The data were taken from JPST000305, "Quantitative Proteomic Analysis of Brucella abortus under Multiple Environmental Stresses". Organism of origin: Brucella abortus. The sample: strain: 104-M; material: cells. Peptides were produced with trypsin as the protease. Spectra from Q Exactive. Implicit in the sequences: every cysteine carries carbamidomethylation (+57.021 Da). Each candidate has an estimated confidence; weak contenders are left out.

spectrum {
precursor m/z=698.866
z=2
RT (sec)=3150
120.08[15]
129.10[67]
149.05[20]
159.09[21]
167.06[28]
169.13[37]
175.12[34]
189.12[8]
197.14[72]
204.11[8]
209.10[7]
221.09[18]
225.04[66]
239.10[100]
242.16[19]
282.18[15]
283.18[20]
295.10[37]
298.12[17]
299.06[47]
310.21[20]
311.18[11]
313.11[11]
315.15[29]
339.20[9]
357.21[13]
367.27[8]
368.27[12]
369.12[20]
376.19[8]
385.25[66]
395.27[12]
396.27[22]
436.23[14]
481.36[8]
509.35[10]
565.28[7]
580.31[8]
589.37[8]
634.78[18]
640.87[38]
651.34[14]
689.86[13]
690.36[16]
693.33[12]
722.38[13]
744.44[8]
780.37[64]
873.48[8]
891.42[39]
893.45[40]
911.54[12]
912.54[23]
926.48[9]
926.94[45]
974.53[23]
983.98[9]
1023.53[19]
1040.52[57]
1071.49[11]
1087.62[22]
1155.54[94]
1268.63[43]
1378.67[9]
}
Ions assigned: 175.12 y1 +R, 436.23 y3 +FN, 565.28 y4 +E, 693.33 y5 +Q, 780.37 y6 +S, 893.45 y7 +L, 1040.52 y8 +F, 1155.54 y9 +D, 1268.63 y10 +L, 357.21 b3 +KLD, 339.20 b3-H2O, 689.86 p-H2O++, 376.19 internal-LDF, 120.08 F immonium, 690.36 p-H2O++ M+1
Putative peptide: KLDFLSQEFNR, near certain, 99%
Mods: none
Explained intensity: 27%
Backbone bonds with an ion: 9 of 10
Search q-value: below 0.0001
From protein: YicC family protein (BruAb1_0485, Q57EQ4)
Position in protein: 253-263
Species: Brucella abortus
Order not shown by the fragments: F9-N10
Probable second peptide in the scan: NPVLTENLTGLAR (2+), giving 744.44 y7, 873.48 y8, 974.53 y9, 1087.62 y10